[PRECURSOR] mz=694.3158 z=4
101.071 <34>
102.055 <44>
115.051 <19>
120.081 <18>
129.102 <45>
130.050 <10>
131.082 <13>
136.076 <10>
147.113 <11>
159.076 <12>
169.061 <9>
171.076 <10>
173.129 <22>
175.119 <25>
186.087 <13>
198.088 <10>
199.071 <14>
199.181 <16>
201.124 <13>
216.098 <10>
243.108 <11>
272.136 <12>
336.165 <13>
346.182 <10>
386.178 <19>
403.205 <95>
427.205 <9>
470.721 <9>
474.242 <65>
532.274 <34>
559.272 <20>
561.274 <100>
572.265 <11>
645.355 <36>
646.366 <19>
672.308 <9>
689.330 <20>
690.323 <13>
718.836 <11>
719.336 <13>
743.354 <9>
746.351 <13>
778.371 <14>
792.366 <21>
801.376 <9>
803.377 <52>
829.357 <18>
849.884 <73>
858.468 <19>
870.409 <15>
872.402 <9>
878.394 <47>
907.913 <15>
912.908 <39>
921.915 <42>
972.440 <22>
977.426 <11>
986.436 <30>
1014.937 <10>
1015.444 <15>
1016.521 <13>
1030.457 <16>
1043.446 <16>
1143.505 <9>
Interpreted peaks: y1 +R (175.119), y3 +GN (346.182), y4 +G (403.205), y5 +A (474.242), y6 +S (561.274), y7 +Q (689.330), y8 +G (746.351), y9 +G (803.377), b3 +NDR (386.178), b4 +W (572.265), b6 +QE (829.357), b11++ (690.323), b12++ +G (718.836), b13++ +F (792.366), b14++ +D (849.884), b15++ +G (878.394), b16++ +S (921.915), b17++ +E (986.436), b18++ +G (1014.937), b19++ +G (1043.446), y2-NH3 (272.136), y7-NH3 (672.308), y7-H2O++ (336.165), b16-H2O++ (912.908), b17-H2O++ (977.426), internal-GG (115.051), internal-SA-CO (131.082), internal-SA (159.076), internal-GQ (186.087), internal-QS-H2O (198.088), internal-QS (216.098), internal-GGQ (243.108), imm Q (101.071), imm E (102.055), imm F (120.081), b12++ M+1 (719.336), b18++ M+1 (1015.444)
Likeliest peptide: NDRWQEPERPAGFDGSEGGQSAGGNR 99%
PTMs: none; Molecular formula: C113H168N40O43; Theoretical neutral mass: 2773.2189 Da; Precursor mass error: +5.5 ppm; Share of listed intensity explained: 69%; Cleavages seen: 17 of 25; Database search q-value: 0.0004; Precursor neutral mass: 2773.234 Da; Order not shown by the fragments: N1-R3, Q5-E6, P7-A11, G24-N25

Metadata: Derived from Drosophila melanogaster. The study asks how piRNA precursors from dual-strand clusters in Drosophila ovaries are exported from the nucleus, and identifies Bootlegger and Nxf3 as required factors. Nxf3 was immunoprecipitated from wild-type ovaries and its co-purifying proteins were identified by mass spectrometry. Conditions of this sample: strain: w1118; material: ovary; genotype: wild type (control); time: 3-5 days old; treatment: Nxf3 immunoprecipitation; extract: anti-Nxf3 immunoprecipitate, on-bead trypsin digest. Proteolytic enzyme: trypsin. Precursors were fragmented using HCD; instrument: Q Exactive HF.